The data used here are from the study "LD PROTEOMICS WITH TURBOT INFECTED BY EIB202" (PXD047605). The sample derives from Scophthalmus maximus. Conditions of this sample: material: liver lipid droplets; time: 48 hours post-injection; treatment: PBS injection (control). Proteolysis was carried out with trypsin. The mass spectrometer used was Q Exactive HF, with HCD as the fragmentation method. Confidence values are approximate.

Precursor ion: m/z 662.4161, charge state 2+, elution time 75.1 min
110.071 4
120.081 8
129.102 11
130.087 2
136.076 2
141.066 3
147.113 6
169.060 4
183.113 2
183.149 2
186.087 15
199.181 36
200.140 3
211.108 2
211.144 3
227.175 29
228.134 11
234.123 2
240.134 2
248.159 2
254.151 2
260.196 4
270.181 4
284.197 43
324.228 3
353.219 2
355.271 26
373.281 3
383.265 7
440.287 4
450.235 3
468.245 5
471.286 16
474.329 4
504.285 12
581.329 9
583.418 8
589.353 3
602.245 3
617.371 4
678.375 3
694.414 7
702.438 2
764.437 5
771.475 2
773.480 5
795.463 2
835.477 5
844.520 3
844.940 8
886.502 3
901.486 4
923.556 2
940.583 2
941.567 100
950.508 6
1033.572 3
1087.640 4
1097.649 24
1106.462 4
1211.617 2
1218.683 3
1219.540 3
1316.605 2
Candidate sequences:
#1 LIGVPAALDLITK (confident, 99%)
Modifications: none
Calculated mass: 1322.8173 Da
Precursor mass error: +0.2 ppm
Bond coverage: 10 of 12
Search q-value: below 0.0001
Neutral mass: 1322.818 Da
What each peak is: y1 147.113, y2 248.159, y4 474.329, y5 589.353, y6 702.438, y7 773.480, y8 844.520, y9 941.567, y9^2+ 471.286, y11 1097.649, b2 227.175, b3 284.197, b4 383.265, y1-H2O 129.102, y1-NH3 130.087, y9-H2O 923.556, a2 199.181, a4 355.271, int. PAA 240.134, int. GVP 254.151, int. IGV 270.181, int. PAAL 353.219, int. PAALD 468.245, int. PAALDL 581.329
Likely interfering peptide: INFDAFLPM[+15.9949]LK, 2+, precursor 662.85. Ions: b2 228.134, y2 260.196, y4 504.285, y5 617.371, y6 764.437, y7 835.477, y10 1211.617